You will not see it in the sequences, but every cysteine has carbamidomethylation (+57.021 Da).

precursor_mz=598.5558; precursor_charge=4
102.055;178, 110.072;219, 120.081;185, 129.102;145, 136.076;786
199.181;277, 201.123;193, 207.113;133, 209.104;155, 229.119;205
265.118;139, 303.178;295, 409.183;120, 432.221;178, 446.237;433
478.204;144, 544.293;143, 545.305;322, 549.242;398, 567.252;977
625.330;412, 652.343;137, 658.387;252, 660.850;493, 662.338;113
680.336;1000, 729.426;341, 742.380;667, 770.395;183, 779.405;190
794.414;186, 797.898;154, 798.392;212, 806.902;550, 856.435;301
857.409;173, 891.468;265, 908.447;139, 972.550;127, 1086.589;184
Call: HAEASAIVEYAYNDKAILEQR (prob. 99%)
Theoretical neutral mass: 2390.1866 Da
Intensity explained: 80%
From protein: Pumilio homolog 3 (PUM3, Q15397)
Position in protein: 248-268
Neutral mass: 2390.194 Da
Stretches of unproven order: H1-A2, E3-A4, S5-A6, D14-K15, Q20-R21
Fragment assignments:
102.06 → imm(E)
110.07 → imm(H)
136.08 → imm(Y)
201.12 → VE-CO internal
209.10 → b2+
229.12 → VE internal
303.18 → y2+
409.18 → b4+
432.22 → y3+
478.20 → b5-H2O+
545.31 → y4+
549.24 → b6-H2O+
567.25 → b6+
625.33 → y10++
652.34 → a7+
658.39 → y5+
660.85 → y11++
680.34 → b7+
729.43 → y6+
742.38 → y12++
779.41 → b8+
797.90 → y13-H2O++
798.39 → y13-NH3++
806.90 → y13++
856.44 → y14++
908.45 → b9+
972.55 → y8+
1086.59 → y9+

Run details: The analysed material came from Homo sapiens. Proteins were proteolysed with trypsin. Precursors were fragmented using HCD.